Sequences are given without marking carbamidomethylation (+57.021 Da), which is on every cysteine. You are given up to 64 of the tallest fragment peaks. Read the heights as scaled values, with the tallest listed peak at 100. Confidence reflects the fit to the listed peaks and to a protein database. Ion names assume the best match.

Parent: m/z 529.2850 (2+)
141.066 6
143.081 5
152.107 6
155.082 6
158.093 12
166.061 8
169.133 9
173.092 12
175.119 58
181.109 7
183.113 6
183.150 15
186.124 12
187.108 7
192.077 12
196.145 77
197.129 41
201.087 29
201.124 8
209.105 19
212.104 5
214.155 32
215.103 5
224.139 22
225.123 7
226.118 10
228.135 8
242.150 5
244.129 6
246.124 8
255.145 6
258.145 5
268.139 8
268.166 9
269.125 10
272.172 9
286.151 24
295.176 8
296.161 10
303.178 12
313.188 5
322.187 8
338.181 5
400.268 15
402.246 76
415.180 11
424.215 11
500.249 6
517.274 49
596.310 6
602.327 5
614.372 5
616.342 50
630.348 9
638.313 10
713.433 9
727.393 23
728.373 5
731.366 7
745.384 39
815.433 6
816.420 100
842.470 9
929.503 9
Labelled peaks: 175.119 [y(1)]; 303.178 [y(2)]; 402.246 [y(3)]; 517.274 [y(4)]; 616.342 [y(5)]; 745.384 [y(6)]; 816.420 [y(7)]; 929.503 [y(8)]; 242.150 [b(2)]; 313.188 [b(3)]; 158.093 [y(1)-17]; 286.151 [y(2)-17]; 500.249 [y(4)-17]; 224.139 [b(2)-18]; 225.123 [b(2)-17]; 295.176 [b(3)-18]; 296.161 [b(3)-17]; 424.215 [b(4)-18]; 638.313 [b(6)-18]; 214.155 [a(2)]; 173.092 [internal-AE-28]; 187.108 [internal-VD-28]; 201.087 [internal-AE]; 215.103 [internal-VD]; 228.135 [internal-VQ]; 415.180 [internal-AEVD]
Peptide call: QLAEVDVQR
Chance of being right: 99%
Close rivals: -
Monoisotopic mass: 1056.5564 Da
Share of listed intensity explained: 59%
Bond coverage: 8 of 8
Protein: Serine/threonine-protein phosphatase (MMYC01_200159, A0A150AS86)
Neutral mass: 1056.555 Da
Order not fixed by the main ion series: none

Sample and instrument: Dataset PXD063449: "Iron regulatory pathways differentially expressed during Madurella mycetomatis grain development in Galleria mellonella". The origin of the sample is Madurella mycetomatis. Conditions of this sample: strain: MM55; material: mycelia; treatment: iron limitation; time: 7 days; medium: iron-deplete yeast nitrogen base with glucose and glutamine, pH 6.5; extract: SDS lysate, FASP tryptic digest. Proteins were cut into peptides with trypsin. Instrument: Q Exactive (fragmentation by HCD).